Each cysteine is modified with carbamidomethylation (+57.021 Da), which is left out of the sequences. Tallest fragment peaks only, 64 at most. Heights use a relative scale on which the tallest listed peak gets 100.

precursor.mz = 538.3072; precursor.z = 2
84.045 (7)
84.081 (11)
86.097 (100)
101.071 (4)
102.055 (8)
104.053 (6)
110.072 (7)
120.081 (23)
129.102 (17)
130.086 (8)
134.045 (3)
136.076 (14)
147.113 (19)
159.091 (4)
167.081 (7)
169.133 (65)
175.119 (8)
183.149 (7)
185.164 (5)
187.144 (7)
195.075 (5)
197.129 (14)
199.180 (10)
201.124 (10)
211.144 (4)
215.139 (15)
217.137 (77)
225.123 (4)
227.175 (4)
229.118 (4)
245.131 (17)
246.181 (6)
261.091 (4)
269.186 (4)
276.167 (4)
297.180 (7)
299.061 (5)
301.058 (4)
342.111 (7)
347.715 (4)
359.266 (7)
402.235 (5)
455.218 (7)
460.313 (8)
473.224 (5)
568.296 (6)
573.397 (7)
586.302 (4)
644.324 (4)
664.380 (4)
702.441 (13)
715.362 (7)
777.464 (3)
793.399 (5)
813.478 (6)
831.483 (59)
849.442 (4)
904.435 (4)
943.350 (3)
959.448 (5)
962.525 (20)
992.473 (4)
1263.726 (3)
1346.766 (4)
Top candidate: LMEELTLVK
Confidence: 99%
Formula: C48H86N10O15S; Share of listed intensity explained: 60%; Cleavages seen: 8 of 8; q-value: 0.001; Observed mass: 1074.600 Da; Order not fixed by the main ion series: none
Fragment assignments:
147.113,y1
246.181,y2
359.266,y3
460.313,y4
573.397,y5
702.441,y6
831.483,y7
962.525,y8
245.131,b2
129.102,y1-H2O
130.086,y1-NH3
813.478,y7-H2O
217.137,a2
187.144,int(LT-CO)
197.129,int(LT-H2O)
215.139,int(LT)
261.091,int(ME)
473.224,int(EELT)
84.045,imm(E-H2O)
84.081,imm(K-NH3)
86.097,imm(L/I)
102.055,imm(E)
104.053,imm(M)

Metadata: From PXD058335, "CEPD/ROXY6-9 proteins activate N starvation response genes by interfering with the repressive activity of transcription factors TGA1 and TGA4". This one is from Arabidopsis thaliana. Proximity labeling (TurboID) was used to identify proteins near the glutaredoxin-like protein ROXY9/CEPD in Arabidopsis roots, to understand how CEPDs activate nitrogen starvation response genes through TGA1/TGA4 transcription factors. Roots from UBQ10:HA2-TurboID-ROXY9 lines (cepd quadruple mutant background) and a UBQ10:HA2-TurboID control line, grown under full-nutrition or full-to-low nitrogen transfer regimes, were biotin-labeled in 4 independent experiments. Experimental condition: strain: Col-0; material: root; treatment: biotin 150 µM, 1 h; extract: streptavidin pull-down of biotinylated proteins. The proteins were cleaved with trypsin. The spectra were recorded on Q Exactive HF. Multiply charged fragments may be listed at their singly charged m/z, since the data were charge-deconvoluted.